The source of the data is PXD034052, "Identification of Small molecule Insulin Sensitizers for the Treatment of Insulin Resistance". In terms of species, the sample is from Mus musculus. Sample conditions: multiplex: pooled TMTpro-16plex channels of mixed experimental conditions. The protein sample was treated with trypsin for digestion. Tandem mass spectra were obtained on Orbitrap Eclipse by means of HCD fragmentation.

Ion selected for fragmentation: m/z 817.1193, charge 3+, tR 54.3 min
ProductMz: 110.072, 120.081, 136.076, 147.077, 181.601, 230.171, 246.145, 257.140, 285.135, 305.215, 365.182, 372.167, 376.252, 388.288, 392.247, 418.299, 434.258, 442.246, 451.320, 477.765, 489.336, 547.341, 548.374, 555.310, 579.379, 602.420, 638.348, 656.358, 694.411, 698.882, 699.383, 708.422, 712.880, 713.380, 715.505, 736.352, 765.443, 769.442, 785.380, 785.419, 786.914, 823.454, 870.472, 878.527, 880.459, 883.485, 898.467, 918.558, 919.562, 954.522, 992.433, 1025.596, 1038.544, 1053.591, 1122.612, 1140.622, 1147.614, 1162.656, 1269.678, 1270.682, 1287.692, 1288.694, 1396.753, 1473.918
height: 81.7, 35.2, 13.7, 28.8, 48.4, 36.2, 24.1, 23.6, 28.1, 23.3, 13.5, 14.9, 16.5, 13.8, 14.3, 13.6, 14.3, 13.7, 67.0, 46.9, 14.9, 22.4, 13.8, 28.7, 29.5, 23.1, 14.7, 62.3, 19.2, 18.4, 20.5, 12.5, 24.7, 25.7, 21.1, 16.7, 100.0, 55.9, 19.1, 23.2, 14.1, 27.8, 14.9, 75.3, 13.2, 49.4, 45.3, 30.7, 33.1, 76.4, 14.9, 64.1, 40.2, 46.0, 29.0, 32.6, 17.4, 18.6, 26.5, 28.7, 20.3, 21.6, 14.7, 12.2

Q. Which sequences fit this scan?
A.
  [TMTpro]-SYTLNAVSFHFLGEQK[TMTpro] [0.99]

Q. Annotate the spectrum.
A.
imm. H: 110.07
imm. F: 120.08
imm. Y: 136.08
internal-FH-CO: 257.14
internal-FH: 285.14
cleaved tag: 305.22
internal-SFH: 372.17
b1: 392.25
y1: 451.32
b2: 555.31
y2: 579.38
b3-H2O: 638.35
b3: 656.36
y9^2: 698.88
y9^2 iso1: 699.38
y3: 708.42
b10^2: 712.88
b10^2 iso1: 713.38
y4: 765.44
b4: 769.44
y5: 878.53
b5: 883.49
b6: 954.52
y6: 1025.60
b7: 1053.59
b8-H2O: 1122.61
b8: 1140.62
y7: 1162.66
b9-H2O: 1269.68
b9-H2O iso1: 1270.68
b9: 1287.69
b9 iso1: 1288.69
y9: 1396.75

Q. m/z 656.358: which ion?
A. That's b3 at m/z 656.358, in other words the first 3 residues (SYT), charge 1+.

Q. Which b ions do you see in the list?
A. b1, b2, b3, b4, b5, b6, b7, b8, b9 and b10.